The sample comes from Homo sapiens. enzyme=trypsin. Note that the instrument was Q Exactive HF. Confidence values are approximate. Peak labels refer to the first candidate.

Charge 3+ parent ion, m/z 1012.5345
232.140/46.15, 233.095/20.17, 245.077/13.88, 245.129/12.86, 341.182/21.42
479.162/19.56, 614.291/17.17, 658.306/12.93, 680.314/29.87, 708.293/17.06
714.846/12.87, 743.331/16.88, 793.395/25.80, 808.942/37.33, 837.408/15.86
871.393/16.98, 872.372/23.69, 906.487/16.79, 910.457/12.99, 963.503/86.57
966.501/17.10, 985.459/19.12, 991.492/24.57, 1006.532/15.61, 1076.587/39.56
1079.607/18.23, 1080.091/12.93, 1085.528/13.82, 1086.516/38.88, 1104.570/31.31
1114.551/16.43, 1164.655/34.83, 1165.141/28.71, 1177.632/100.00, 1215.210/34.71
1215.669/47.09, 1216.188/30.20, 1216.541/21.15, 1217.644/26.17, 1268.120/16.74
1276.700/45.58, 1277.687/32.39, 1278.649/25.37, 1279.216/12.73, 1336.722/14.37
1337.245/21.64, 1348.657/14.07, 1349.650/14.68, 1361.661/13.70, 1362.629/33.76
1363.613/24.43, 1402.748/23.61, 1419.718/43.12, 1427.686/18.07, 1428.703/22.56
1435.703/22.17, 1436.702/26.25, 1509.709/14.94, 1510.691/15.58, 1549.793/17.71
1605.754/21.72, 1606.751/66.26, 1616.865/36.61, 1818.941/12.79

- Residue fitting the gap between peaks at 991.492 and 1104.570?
  Between the peaks lies a gap of 113.078, matching leucine or isoleucine (L/I), for which the residue mass is 113.084.

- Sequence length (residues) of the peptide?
  It contains 27 residues.

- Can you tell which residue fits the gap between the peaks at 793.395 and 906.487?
  The observed gap, 113.092, agrees with the residue mass of leucine or isoleucine (L/I), 113.084.

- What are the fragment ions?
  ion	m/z
y2 +GR	232.140
y5 +FWD	680.314
y6 +L	793.395
y7 +L	906.487
y8 +G	963.503
y9 +I	1076.587
y10 +T	1177.632
y11 +V	1276.700
y14 +PDK	1616.865
y14++	808.942
y16 +SD	1818.941
y17++ +L	966.501
y19++ +LL	1079.607
y21++ +GL	1164.655
y23++ +KT	1279.216
y24++ +D	1336.722
b2 +MT	233.095
b4 +MD	479.162
b9	991.492
b10 +L	1104.570
b11 +L	1217.644
b13 +SD	1419.718
b25++	1402.748
precursor-H2O+++	1006.532
internal-PDK	341.182

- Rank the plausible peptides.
  1) MTMDKTGLLLLSDPDKVTIGLLFWDGR (very high, 99%)

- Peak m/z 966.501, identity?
  m/z: 966.501 | Ion: y17++ | Description: the last 17 residues (LSDPDKVTIGLLFWDGR), charge 2+

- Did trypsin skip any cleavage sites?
  After K5 and K16; 2 in total.